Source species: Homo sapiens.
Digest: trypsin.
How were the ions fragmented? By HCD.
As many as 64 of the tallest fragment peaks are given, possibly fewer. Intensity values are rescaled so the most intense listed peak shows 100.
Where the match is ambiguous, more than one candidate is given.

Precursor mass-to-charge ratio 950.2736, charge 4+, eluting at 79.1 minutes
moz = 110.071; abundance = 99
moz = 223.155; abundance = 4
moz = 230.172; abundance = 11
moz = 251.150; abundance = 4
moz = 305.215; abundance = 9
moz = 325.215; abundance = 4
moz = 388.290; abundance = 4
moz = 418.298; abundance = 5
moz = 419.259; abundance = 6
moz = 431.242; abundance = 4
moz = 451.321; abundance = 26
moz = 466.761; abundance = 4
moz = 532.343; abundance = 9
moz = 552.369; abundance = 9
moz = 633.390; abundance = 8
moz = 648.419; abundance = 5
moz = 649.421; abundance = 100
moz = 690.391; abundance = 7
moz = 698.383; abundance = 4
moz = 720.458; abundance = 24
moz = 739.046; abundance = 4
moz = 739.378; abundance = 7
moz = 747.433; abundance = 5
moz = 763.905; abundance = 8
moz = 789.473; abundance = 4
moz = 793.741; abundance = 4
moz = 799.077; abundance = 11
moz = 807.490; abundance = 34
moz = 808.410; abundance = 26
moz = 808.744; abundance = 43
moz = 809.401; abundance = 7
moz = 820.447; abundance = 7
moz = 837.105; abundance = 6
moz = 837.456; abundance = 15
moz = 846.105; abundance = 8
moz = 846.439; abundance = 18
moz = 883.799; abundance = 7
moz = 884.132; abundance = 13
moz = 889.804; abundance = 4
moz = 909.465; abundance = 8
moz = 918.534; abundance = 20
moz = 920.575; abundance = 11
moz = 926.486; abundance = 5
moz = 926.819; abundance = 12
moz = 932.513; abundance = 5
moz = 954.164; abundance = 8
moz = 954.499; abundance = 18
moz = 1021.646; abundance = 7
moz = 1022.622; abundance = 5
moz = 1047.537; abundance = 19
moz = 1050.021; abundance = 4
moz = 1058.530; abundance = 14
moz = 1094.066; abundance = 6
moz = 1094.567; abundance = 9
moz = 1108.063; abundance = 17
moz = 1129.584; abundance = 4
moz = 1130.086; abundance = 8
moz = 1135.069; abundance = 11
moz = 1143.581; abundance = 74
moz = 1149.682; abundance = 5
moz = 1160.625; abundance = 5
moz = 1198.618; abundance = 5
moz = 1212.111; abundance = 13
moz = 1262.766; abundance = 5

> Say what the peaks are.
y3 649.421, H immonium 110.071, b18++ 1143.581, b19+++ isotope 808.744, y5 807.490, b19+++ 808.410, y1 451.321, y4 720.458, b7 1047.537, b20+++ isotope 846.439, b17++ 1108.063, b16++ 1058.530, b19++ 1212.111, b21+++ isotope 884.132, b22+++ isotope 926.819, y6 920.575, b18-NH3++ 1135.069, b2 532.343, y2 552.369, whole tag 305.215, b20+++ 846.105, b13++ 909.465, b3 633.390, b21+++ 883.799, b1 419.259, b6 932.513, y9 1262.766, b8 1160.625, b22+++ 926.486, y8 1149.682, b4 747.433, y5-H2O 789.473, int(HI-CO) 223.155, b16-NH3++ 1050.021, y3++ 325.215, int(HI) 251.150

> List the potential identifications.
(+304.21)-NITNNADIQQMNRPSNVAHILQTLSAPTK(+304.21)
Chance of being right: 99%

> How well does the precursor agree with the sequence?
The calculated value is m/z 950.2699, and the resulting error is +3.9 ppm.

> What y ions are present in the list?
y1, y2, y3, y4, y5, y6, y8 and y9.